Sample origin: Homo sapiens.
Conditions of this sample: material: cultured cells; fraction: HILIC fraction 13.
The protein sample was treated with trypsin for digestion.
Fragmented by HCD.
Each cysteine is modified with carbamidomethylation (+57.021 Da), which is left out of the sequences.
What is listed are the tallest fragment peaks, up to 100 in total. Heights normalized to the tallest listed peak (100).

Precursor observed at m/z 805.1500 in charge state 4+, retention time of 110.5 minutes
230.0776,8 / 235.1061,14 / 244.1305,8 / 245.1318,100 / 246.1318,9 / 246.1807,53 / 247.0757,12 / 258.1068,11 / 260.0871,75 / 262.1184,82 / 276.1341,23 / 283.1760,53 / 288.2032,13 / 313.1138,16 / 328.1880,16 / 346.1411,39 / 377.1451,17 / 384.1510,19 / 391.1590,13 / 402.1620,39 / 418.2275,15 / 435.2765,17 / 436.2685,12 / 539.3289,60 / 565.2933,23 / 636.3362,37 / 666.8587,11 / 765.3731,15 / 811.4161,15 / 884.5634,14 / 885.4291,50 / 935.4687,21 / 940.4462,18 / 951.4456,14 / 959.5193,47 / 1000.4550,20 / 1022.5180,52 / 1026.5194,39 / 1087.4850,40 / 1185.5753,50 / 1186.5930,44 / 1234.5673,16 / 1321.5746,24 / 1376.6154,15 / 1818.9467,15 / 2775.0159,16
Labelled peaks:
246.1807,y2
418.2275,y4
565.2933,y5
636.3362,y6
765.3731,y7
935.4687,y9
1022.5180,y10
1185.5753,y11
245.1318,b2
951.4456,b16-NH3++
276.1341,int AFG
377.1451,int NDF
391.1590,int AFGD
Proposed sequence: MLLNDFLNDQNRDKNSIYSGLEAFGDVK isolated at M+1 (high, 85%) / something unlisted (very low, 15%)
Modifications: none
Elemental formula: C140H218N38O47S
Share of listed intensity explained: 33%
Protein: Hydroxymethylglutaryl-CoA synthase, cytoplasmic (HMGCS1, Q01581)
Organism: Homo sapiens
Residues whose order the peaks leave open: M1-L2, L3-I17, G20-L21, G25-D26, V27-K28